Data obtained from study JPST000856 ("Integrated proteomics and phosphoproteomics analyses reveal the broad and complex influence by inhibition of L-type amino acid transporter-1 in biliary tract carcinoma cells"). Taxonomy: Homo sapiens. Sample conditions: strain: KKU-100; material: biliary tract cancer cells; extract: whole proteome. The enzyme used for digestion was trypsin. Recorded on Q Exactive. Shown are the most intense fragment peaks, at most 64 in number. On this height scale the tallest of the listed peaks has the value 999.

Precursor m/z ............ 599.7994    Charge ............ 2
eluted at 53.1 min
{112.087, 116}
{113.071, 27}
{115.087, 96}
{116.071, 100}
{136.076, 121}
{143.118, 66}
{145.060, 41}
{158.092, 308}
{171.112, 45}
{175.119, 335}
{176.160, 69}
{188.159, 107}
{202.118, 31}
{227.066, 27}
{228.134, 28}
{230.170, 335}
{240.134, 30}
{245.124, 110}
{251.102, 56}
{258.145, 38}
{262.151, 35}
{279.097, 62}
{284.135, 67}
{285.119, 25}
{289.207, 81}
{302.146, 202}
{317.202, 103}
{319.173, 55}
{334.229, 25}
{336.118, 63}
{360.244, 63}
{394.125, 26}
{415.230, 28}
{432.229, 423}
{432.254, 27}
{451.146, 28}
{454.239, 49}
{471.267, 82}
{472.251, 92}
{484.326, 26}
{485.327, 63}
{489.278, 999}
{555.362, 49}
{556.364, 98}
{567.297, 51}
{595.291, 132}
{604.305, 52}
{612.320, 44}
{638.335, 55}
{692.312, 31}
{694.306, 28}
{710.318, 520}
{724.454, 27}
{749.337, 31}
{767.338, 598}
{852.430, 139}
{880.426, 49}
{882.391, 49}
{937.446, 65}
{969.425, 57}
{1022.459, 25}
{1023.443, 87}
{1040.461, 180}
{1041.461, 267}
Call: [+229.1629]-SDYDGIGSR (prob. 99%)
Modifications: a TMT 6/10/11-plex tag on the N-terminus; Intensity explained: 77%; Cleavages seen: 8 of 8; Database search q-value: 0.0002; Precursor neutral mass: 1197.584 Da
Annotation:
mz,ion
112.087,imm(R-NH3)
136.076,imm(Y)
143.118,int GI-CO
145.060,int GS
158.092,y1-NH3
171.112,int GI
175.119,y1
228.134,int GIG
230.170,tag ion
240.134,int IGS-H2O
245.124,y2-NH3
251.102,int DY-CO
258.145,int IGS
262.151,y2
279.097,int DY
289.207,a1
302.146,y3-NH3
317.202,b1
319.173,y3
336.118,int YDG
394.125,int DYD
415.230,y4-NH3
432.229,b2
432.254,y4
451.146,int DYDG
471.267,y5-H2O
472.251,y5-NH3
489.278,y5
567.297,a3
595.291,b3
604.305,y6
692.312,b4-H2O
710.318,b4
749.337,b5-H2O
767.338,b5
852.430,a6
880.426,b6
882.391,y8
937.446,b7